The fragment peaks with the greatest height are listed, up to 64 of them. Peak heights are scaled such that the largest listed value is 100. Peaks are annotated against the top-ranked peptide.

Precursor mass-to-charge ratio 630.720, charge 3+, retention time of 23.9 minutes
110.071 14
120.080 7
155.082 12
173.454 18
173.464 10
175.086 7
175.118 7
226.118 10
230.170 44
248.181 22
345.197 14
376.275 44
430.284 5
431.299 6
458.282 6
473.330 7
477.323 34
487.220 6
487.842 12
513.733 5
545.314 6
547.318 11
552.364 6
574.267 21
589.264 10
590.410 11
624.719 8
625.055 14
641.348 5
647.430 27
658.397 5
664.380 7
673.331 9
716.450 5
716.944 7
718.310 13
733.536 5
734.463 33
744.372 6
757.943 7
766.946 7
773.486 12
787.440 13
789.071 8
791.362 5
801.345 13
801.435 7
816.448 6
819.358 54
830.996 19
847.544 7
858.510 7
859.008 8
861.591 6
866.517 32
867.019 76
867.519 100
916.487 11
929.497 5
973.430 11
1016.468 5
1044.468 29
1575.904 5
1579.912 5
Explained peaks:
230.170	tag ion
376.275	y1
345.197	b1
625.055	parent-NH3+++
787.440	b5
487.842	y4++
773.486	y9++
916.487	b6
624.719	parent-H2O+++
757.943	b9++
716.944	y8++
458.282	b2
861.591	y3
545.314	b3
431.299	y3++
552.364	y5++
658.397	b4
430.284	a2
733.536	y2
Putative IDs:
1. (tmt)-DLSLEEIQK(tmt)K(tmt) [0.99]
Calculated mass: 1889.1442 Da
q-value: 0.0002
Residues the ladder does not order: none

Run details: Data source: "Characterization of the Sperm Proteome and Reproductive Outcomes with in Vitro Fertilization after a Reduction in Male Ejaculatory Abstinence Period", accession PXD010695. Origin (species): Homo sapiens. Sperm proteins digested with trypsin; label-free LC-MS/MS proteomics and analysis of lysine modifications (trimethyl, butyryl, propionyl, malonyl). Recorded for this sample: material: sperm from semen; clinical group: normal. The enzyme used for digestion was trypsin. For these measurements the instrument was Orbitrap Fusion and fragmentation was done by HCD.